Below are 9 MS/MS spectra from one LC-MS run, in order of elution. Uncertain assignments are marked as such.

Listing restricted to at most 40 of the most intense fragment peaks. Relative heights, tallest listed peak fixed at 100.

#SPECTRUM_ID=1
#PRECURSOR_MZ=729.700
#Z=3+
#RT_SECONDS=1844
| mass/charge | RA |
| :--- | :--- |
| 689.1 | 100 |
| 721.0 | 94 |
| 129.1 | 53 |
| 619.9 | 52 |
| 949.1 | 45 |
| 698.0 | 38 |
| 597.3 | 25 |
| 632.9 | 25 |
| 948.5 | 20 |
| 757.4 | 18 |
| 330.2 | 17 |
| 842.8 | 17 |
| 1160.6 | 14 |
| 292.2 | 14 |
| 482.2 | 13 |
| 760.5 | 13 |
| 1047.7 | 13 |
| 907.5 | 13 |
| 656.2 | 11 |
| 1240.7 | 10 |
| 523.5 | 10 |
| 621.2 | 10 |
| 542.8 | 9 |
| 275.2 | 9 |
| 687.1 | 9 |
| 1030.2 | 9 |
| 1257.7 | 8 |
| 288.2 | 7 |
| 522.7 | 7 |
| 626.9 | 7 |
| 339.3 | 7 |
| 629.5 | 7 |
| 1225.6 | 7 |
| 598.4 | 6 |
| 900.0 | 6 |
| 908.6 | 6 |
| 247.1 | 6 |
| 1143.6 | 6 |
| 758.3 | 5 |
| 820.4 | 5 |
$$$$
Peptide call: KYPDKEGEPVHFYPGPAGAK
Posterior probability: 99%
Peak identities: y3 = 275.2 | y7 = 597.3 | y8 = 760.5 | y9 = 907.5 | y12 = 1240.7 | y12++ = 621.2 | y16++ = 842.8 | y17++ = 900.0 | y19++ = 1030.2 | y19+++ = 687.1 | b2 = 292.2 | y1-H2O = 129.1 | y6-H2O = 482.2 | y18++ or b17-NH3++ = 948.5 | y7 M+1 = 598.4 | y9 M+1 = 908.6

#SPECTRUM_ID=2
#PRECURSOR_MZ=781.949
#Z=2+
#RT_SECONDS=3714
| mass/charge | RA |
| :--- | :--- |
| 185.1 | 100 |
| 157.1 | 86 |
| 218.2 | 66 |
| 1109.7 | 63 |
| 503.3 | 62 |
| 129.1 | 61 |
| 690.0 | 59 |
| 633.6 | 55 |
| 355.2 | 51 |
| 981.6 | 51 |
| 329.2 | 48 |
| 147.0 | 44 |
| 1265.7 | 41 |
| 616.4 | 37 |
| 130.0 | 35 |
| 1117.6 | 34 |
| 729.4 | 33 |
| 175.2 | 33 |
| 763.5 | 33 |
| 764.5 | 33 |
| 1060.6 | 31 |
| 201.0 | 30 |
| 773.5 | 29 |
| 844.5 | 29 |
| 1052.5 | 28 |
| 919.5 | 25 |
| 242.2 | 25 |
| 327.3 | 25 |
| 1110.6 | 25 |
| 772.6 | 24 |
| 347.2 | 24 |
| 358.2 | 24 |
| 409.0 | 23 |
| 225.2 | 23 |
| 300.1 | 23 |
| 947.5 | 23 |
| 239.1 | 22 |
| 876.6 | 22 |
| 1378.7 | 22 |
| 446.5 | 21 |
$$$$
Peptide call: ALLGVGAHDIIGVEAK
Posterior probability: 99%
Peak identities: y1 = 147.0 | y2 = 218.2 | y3 = 347.2 | y5 = 503.3 | y6 = 616.4 | y7 = 729.4 | y8 = 844.5 | y9 = 981.6 | y10 = 1052.5 | y11 = 1109.7 | y13 = 1265.7 | y13++ = 633.6 | y14 = 1378.7 | y14++ = 690.0 | b2 = 185.1 | b4 = 355.2 | b10 = 947.5 | b11 = 1060.6 | b12 = 1117.6 | y1-H2O = 129.1 | y3-H2O = 329.2 | a2 = 157.1 | a4 = 327.3 | a10 = 919.5 | y11 M+1 = 1110.6

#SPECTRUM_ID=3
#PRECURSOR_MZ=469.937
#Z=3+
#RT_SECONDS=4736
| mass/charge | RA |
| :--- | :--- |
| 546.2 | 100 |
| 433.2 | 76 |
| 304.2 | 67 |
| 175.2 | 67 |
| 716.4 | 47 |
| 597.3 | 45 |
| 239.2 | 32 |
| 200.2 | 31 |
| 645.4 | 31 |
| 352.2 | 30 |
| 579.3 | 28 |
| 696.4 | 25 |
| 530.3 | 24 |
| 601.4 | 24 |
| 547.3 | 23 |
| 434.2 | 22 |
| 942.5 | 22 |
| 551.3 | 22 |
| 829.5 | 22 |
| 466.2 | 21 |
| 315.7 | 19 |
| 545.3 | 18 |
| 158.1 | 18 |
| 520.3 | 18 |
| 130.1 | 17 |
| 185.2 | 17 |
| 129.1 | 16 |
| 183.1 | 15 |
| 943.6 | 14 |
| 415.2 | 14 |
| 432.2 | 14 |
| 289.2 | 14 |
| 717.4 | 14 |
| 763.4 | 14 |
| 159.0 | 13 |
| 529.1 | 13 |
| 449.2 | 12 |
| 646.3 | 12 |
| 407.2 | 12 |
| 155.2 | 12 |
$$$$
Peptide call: NLTHLIAVLEER
Posterior probability: 99%
Peak identities: y1 = 175.2 | y2 = 304.2 | y3 = 433.2 | y4 = 546.2 | y5 = 645.4 | y6 = 716.4 | y7 = 829.5 | y8 = 942.5 | b4 = 466.2 | b5 = 579.3 | b7 = 763.4 | y1-NH3 = 158.1 | b4-NH3 = 449.2 | a2 = 200.2 | a5 = 551.3 | y7++ or y3-H2O = 415.2 | b8++ or y11+++ = 432.2 | y3 M+1 = 434.2 | y4 M+1 = 547.3 | y5 M+1 = 646.3 | y6 M+1 = 717.4 | y8 M+1 = 943.6

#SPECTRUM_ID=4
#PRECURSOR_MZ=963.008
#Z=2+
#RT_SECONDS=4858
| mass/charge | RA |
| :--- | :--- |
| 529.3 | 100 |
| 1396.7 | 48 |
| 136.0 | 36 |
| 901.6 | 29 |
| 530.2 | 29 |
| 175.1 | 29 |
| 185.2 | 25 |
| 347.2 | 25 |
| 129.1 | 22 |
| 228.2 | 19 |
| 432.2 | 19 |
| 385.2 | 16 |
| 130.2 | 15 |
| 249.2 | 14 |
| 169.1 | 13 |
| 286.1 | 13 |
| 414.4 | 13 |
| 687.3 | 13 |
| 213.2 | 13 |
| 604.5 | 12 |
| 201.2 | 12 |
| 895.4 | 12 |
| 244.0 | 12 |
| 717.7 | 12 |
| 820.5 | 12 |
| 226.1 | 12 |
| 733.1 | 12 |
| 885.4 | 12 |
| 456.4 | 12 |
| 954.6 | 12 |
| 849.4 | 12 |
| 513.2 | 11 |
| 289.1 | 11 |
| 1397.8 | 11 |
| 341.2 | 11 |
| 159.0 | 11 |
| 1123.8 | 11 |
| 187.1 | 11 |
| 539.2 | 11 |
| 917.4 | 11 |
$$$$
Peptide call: ARGEDPALVDALLAADTAR
Posterior probability: 99%
Peak identities: y1 = 175.1 | y3 = 347.2 | y9 = 901.6 | y14 = 1396.7 | y17++ = 849.4 | b2 = 228.2 | b4 = 414.4 | b5 = 529.3 | b5 M+1 = 530.2 | y14 M+1 = 1397.8

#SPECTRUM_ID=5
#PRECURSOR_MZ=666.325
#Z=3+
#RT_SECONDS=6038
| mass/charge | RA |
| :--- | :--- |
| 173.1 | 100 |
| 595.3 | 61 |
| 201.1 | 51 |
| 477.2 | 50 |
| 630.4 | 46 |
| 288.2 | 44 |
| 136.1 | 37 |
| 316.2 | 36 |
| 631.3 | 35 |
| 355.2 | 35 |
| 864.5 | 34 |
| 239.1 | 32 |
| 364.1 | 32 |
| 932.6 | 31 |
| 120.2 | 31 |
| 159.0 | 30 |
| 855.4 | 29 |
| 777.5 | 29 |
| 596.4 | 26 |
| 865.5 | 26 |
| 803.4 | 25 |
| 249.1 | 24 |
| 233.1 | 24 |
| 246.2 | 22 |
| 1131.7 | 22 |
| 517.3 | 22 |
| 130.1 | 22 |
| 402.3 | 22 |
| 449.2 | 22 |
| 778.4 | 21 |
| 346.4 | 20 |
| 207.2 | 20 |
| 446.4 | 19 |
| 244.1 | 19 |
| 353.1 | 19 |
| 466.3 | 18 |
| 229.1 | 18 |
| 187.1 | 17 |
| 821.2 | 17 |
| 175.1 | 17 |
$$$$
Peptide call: [Gln->pyro-Glu]-QHDIWGTMLDSVYLHAK
Posterior probability: 90%
Peak identities: y3 = 355.2 | y5 = 631.3 | y5++ = 316.2 | y8 = 932.6 | b2 = 249.1 | b3 = 364.1 | b4 = 477.2 | b4++ = 239.1 | y1-NH3 = 130.1 | y2-NH3 = 201.1 | b7-H2O = 803.4 | a4 = 449.2 | immonium Y = 136.1 | immonium W = 159.0

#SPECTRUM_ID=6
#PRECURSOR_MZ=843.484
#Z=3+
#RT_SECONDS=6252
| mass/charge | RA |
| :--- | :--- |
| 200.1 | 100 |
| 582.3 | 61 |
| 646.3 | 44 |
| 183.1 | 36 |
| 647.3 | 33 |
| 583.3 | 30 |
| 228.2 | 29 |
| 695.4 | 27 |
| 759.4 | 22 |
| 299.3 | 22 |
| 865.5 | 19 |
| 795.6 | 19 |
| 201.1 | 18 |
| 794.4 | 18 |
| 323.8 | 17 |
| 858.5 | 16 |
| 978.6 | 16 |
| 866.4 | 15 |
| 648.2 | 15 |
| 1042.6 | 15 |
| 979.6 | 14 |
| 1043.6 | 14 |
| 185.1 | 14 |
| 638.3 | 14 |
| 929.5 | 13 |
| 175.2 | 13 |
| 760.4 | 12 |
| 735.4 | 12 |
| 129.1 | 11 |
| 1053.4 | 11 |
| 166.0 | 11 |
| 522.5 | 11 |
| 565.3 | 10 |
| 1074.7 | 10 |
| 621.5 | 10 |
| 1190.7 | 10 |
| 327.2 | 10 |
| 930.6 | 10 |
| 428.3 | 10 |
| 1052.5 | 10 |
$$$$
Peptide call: AQVQLNVLGVHDLVLAVLPGM[Oxidation]VAR
Posterior probability: 90%
Peak identities: y1 = 175.2 | y6 = 646.3 | y6++ = 323.8 | y7 = 759.4 | y8 = 858.5 | y9 = 929.5 | y10 = 1042.6 | b2 = 200.1 | b3 = 299.3 | b12++ = 638.3 | y2-H2O = 228.2 | y3-H2O = 327.2 | y15-H2O++ = 794.4 | b2-NH3 = 183.1 | y7 M+1 = 760.4 | y9 M+1 = 930.6

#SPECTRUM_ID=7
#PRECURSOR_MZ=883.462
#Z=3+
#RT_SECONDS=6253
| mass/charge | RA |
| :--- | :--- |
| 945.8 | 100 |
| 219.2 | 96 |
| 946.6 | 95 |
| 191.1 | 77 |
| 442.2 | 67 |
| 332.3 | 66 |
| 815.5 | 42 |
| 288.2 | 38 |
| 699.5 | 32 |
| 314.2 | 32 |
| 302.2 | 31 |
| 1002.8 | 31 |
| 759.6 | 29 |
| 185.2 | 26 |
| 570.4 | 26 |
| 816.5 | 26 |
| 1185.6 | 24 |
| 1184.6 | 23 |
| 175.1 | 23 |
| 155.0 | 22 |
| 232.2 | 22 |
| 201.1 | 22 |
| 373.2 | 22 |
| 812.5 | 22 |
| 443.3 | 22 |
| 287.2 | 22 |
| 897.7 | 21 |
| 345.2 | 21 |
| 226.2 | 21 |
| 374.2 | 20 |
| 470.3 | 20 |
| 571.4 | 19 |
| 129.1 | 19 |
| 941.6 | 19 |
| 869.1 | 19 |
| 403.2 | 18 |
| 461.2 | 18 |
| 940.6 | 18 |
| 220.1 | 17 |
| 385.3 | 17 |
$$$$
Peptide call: AFLAELNPGFASFVEDKIEQPIGR
Posterior probability: 99%
Peak identities: y1 = 175.1 | y2 = 232.2 | y3 = 345.2 | y4 = 442.2 | y5 = 570.4 | y6 = 699.5 | y7 = 812.5 | y8 = 940.6 | y10 = 1184.6 | y17++ = 945.8 | y18++ = 1002.8 | b2 = 219.2 | b3 = 332.3 | b4 = 403.2 | b2-H2O = 201.1 | b4-H2O = 385.3 | a2 = 191.1 | y13++ or b7 = 759.6 | y4 M+1 = 443.3

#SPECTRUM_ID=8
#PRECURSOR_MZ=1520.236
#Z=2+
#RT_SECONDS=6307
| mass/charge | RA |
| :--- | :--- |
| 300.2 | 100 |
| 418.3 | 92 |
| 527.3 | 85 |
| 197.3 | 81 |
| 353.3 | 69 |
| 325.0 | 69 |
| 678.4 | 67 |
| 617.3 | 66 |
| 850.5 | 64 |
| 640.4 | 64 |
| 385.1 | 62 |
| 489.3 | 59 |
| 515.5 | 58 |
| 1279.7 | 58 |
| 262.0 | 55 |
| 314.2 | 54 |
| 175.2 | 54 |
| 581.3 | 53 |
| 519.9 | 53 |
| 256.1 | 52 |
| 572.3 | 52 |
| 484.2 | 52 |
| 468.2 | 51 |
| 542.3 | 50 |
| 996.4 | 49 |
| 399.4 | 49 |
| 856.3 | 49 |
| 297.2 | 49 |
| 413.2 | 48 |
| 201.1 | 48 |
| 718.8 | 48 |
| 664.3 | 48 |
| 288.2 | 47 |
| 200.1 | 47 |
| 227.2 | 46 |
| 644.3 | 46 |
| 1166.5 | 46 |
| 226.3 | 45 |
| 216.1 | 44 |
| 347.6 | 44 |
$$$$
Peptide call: IAEVVSDSHDLLLDVASDLDEDAQAAAEK
Posterior probability: 90%
Peak identities: y4 = 418.3 | y5 = 489.3 | y6 = 617.3 | b3 = 314.2 | b4 = 413.2 | b11 = 1166.5 | b12 = 1279.7

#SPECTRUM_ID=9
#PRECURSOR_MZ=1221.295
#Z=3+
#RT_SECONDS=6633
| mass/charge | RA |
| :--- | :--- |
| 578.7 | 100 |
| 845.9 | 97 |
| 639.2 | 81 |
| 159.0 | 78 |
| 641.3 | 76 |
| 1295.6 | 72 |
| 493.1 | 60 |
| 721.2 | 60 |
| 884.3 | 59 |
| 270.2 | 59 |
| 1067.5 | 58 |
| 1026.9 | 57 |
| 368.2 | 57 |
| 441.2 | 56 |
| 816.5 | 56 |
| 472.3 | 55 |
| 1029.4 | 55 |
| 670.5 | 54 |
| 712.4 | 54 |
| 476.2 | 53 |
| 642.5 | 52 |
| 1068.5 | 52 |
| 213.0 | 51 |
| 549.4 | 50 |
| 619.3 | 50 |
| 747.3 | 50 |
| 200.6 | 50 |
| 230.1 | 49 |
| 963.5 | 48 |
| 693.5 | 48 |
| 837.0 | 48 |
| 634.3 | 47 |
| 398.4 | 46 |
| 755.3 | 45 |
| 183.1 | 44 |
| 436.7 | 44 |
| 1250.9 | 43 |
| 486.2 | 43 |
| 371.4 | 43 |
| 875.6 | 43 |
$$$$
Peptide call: VSVPAGAAYGQLQQALATVAANEGVDIALEDYTLSR
Posterior probability: 60%
Peak identities: y4 = 476.2 | y5 = 639.2 | y9 = 1067.5 | y11 = 1295.6 | b9 = 816.5 | a2 = 159.0

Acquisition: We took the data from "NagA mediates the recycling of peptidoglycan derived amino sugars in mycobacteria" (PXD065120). Sample source (organism): Mycolicibacterium smegmatis. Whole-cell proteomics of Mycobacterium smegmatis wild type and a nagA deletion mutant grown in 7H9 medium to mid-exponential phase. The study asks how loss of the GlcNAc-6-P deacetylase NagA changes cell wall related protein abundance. Proteolysis was carried out with trypsin. Instrument = Orbitrap Fusion. Fragment m/z values are accurate only to about 0.5.